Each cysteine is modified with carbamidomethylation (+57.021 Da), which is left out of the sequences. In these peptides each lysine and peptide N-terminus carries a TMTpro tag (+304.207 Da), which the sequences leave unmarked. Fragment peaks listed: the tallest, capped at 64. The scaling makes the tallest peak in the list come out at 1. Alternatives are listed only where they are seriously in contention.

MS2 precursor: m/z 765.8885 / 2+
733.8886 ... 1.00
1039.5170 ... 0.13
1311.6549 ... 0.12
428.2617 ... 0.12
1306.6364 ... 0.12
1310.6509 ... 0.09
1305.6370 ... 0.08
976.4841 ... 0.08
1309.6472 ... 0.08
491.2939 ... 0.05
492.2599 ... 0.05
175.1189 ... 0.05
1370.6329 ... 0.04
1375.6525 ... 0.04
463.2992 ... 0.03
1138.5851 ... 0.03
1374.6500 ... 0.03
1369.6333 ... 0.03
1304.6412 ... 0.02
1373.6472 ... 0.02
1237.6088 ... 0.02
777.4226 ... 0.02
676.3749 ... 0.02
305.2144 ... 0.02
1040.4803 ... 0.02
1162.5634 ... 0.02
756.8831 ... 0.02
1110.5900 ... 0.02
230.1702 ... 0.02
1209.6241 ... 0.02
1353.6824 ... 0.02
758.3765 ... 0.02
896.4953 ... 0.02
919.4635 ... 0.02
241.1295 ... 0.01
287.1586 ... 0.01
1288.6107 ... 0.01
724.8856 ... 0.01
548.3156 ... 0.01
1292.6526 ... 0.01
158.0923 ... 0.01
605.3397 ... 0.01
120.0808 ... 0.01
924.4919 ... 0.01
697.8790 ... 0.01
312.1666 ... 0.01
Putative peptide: WGGATFDVAM[Oxidation]R (0.99)
Modified residues: oxidation on M10 | Formula: C62[13C]7H104N16[15N]2O19S | Calculated monoisotopic mass: 1529.7621 Da | Bond coverage: 10 of 10 | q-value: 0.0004 | Order not shown by the fragments: none
Fragment assignments: 120.0808 -> Imm-F, 158.0923 -> y1-NH3, 175.1189 -> y1, 305.2144 -> intact tag, 428.2617 -> y4-CH4SO, 463.2992 -> a1, 491.2939 -> b1, 492.2599 -> y4, 548.3156 -> b2, 605.3397 -> b3, 676.3749 -> b4, 733.8886 -> parent-CH4SO^2, 756.8831 -> parent-H2O^2, 777.4226 -> b5, 896.4953 -> a6, 919.4635 -> y9-CH4SO, 924.4919 -> b6, 976.4841 -> y10-CH4SO, 1039.5170 -> b7, 1040.4803 -> y10, 1110.5900 -> a8, 1138.5851 -> b8, 1209.6241 -> b9, 1292.6526 -> b10-CH4SO

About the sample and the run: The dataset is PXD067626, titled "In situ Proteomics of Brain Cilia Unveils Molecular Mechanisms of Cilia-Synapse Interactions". This sample is of Mus musculus origin. Sample details: extract: streptavidin-enriched biotinylated proteins; fraction: fraction 8. Proteins were cut into peptides with trypsin. Fragmentation used: HCD.